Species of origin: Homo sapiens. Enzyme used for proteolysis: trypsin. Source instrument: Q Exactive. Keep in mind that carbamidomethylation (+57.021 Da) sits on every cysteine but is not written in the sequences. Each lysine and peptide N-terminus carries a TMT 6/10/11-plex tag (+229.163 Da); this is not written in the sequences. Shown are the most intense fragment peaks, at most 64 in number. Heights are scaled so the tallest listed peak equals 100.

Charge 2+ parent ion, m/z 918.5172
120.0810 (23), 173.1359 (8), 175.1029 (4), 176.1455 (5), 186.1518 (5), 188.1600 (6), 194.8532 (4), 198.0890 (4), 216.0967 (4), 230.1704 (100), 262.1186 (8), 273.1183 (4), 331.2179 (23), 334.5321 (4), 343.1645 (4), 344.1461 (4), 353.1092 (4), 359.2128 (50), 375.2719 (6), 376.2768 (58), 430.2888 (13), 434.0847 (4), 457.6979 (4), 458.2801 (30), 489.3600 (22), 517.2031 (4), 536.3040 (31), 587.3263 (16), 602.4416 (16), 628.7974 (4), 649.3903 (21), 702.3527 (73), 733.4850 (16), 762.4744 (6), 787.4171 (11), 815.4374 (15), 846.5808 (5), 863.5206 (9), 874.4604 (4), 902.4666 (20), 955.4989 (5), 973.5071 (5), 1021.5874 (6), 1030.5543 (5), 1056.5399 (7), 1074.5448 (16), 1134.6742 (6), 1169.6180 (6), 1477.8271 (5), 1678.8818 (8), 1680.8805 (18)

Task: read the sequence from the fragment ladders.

For the precursor at m/z 918.5172 in charge state 2+, the neutral mass is 1835.020 Da.

y ions in order from the C-terminus, measured from water plus a proton (19.018):
y1 376.2768: +357.2590 = K(+229.16)
y2 536.3040: +160.0272 = C(+57.02)
y3 649.3903: +113.0863 = L/I
y4 762.4744: +113.0841 = L/I
y5 863.5206: +101.0462 = T
y7 1021.5874: +158.0668 = a mass that would fit A + S, or G + T
y8 1134.6742: +113.0868 = L/I
y? 1477.8271: +343.1529 = a stretch that the mass alone does not identify
Delta (MH+ - last y): 358.20 = E with the terminal +229.16

b series from the N-terminal end, starting value H+ (1.007):
b1 359.2128: +358.2055 = E with the terminal +229.16
b2 458.2801: +99.0673 = V
b3 587.3263: +129.0462 = E
b4 702.3527: +115.0264 = D
b5 815.4374: +113.0847 = L/I
b6 902.4666: +87.0292 = S
b7 973.5071: +71.0405 = A
b8 1074.5448: +101.0377 = T

Peptide matched to the spectrum: EVEDLSATLLCK, computed mass 1835.012 Da. The mass differences alone cannot distinguish L from I.

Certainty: 99%
What each peak is: 376.2768 is y1, 536.3040 is y2, 649.3903 is y3, 762.4744 is y4, 863.5206 is y5, 1021.5874 is y7, 1134.6742 is y8, 1477.8271 is y11, 359.2128 is b1, 458.2801 is b2, 587.3263 is b3, 702.3527 is b4, 815.4374 is b5, 902.4666 is b6, 973.5071 is b7, 1074.5448 is b8, 955.4989 is b7-H2O, 1056.5399 is b8-H2O, 1169.6180 is b9-H2O, 331.2179 is a1, 430.2888 is a2, 344.1461 is internal VED, 230.1704 is whole tag